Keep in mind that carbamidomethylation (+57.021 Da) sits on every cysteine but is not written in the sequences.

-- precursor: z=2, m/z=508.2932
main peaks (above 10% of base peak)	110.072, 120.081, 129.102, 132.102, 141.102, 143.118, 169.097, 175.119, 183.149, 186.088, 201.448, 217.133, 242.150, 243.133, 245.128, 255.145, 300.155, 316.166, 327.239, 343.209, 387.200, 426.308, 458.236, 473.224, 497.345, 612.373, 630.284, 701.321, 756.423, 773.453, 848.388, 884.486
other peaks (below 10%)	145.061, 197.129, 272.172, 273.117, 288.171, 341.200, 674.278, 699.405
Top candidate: KVVVADSGQL, 99%
Monoisotopic mass: 1014.5710 Da | Precursor error: +0.9 ppm | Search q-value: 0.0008 | Protein match: peptidylprolyl isomerase (GEV33_011488, A0A8J6HAP7) | Protein positions: 155-164 | Neutral mass: 1014.572 Da | Order not fixed by the main ion series: K1-V3
Ion assignments: {"y1": 132.102, "y2-H2O": 242.150, "y2-NH3": 243.133, "internal SGQ": 273.117, "y3-NH3": 300.155, "b3": 327.239, "b7-H2O++": 341.200, "b4": 426.308, "b5": 497.345, "b6": 612.373, "b7": 699.405, "b8": 756.423, "b9": 884.486}

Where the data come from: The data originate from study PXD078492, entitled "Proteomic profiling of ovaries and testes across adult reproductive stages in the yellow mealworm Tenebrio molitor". Biological source: Tenebrio molitor. Recorded for this sample: material: ovary; time: 1 days post-eclosion. Digestion was done with trypsin. Instrument: Q Exactive HF, HCD.